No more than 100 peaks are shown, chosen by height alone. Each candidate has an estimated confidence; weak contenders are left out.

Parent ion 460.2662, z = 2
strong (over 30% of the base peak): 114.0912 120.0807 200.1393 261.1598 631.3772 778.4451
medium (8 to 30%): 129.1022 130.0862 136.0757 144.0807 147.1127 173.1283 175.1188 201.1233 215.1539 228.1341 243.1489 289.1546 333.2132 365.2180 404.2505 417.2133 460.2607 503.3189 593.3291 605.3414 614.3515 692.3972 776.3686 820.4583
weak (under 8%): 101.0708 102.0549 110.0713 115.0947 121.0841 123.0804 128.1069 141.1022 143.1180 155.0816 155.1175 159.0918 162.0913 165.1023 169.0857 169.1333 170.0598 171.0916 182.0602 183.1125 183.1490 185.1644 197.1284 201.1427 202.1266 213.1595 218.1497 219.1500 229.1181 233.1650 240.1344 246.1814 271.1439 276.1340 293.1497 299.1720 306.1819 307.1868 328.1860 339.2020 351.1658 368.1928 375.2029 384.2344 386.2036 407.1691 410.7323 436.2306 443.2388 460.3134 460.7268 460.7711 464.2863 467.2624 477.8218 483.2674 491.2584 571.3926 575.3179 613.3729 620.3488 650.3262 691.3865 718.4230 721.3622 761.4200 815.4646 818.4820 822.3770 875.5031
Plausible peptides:
1) [Acetyl]-VFQVASVK (75%)
Observed mass: 918.518 Da
Fragment annotation: 101.0708 imm. Q; 114.0912 a1; 115.0947 a1 isotope; 120.0807 imm. F; 121.0841 imm. F isotope; 129.1022 y1-H2O; 130.0862 y1-NH3; 147.1127 y1; 200.1393 int(QV-CO); 201.1427 int(QV-CO) isotope; 228.1341 int(QV); 246.1814 y2; 261.1598 a2; 271.1439 b2-H2O; 276.1340 int(FQ); 289.1546 b2; 299.1720 int(QVA); 307.1868 y6-H2O 2+; 333.2132 y3; 375.2029 int(FQV); 386.2036 int(QVAS); 404.2505 y4; 417.2133 b3; 503.3189 y5; 613.3729 y6-H2O; 614.3515 y6-NH3; 631.3772 y6; 761.4200 y7-NH3; 778.4451 y7

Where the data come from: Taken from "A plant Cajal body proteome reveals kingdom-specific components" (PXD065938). organism=Nicotiana benthamiana. Recorded for this sample: material: leaf nuclear fractions and isolated Cajal bodies; extract: fluorescence-activated sorted nuclei and particles, crosslink reversed; method: label-free, Orbitrap Exploris 480, top20 HCD; pooled peak list. The protease here was trypsin. Where isotope peaks gave a fragment's charge, it was converted to its singly charged m/z.